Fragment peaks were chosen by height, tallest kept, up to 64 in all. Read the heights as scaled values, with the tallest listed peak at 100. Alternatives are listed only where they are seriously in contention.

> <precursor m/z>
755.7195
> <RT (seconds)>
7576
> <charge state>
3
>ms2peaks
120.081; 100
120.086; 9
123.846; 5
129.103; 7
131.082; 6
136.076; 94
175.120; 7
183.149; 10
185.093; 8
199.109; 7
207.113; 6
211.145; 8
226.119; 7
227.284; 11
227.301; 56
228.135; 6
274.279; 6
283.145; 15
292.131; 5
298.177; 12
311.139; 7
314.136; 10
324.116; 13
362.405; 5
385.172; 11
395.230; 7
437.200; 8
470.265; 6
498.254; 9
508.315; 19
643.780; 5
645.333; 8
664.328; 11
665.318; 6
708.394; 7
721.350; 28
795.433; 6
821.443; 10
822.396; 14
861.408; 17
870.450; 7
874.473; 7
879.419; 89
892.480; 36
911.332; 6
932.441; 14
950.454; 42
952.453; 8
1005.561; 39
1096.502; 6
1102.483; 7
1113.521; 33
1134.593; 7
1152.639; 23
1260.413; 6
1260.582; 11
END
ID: SPLPIPTDAIFYAGTGNLLC(mmts)R [99%]
PTMs: methylthio (MMTS) blocking on C20
Formula: C102H161N25O29S2
Calculated monoisotopic mass: 2264.1333 Da
Precursor error: +1.5 ppm
Explained intensity: 79%
Bonds covered: 16 of 20
Neutral mass: 2264.137 Da
Fragment matches: imm F at 120.081 | imm Y at 136.076 | y1 at 175.120 | int PL-28 at 183.149 | b2 at 185.093 | int PT at 199.109 | int PL at 211.145 | int NL at 228.135 | int FY-28 at 283.145 | int YAG at 292.131 | b3 at 298.177 | int FY at 311.139 | int PTD at 314.136 | y2 at 324.116 | int PTDA at 385.172 | b4 at 395.230 | y3 at 437.200 | int PTDAI at 498.254 | b5 at 508.315 | y5 at 664.328 | y6 at 721.350 | b8 at 821.443 | y7 at 822.396 | y8-18 at 861.408 | b9-18 at 874.473 | y8 at 879.419 | b9 at 892.480 | y9-18 at 932.441 | y9 at 950.454 | b10 at 1005.561 | y10-17 at 1096.502 | y10 at 1113.521 | b11 at 1152.639 | y11 at 1260.582

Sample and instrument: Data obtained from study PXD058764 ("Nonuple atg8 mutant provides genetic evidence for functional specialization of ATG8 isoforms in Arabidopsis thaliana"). This sample is of Arabidopsis thaliana origin. Sample details: strain: Col-0; material: seedlings, 7-day-old; extract: streptavidin pull-down of biotinylated proteins, on-bead trypsin digest. For digestion, trypsin was used. Acquired on Orbitrap Exploris 480 with HCD.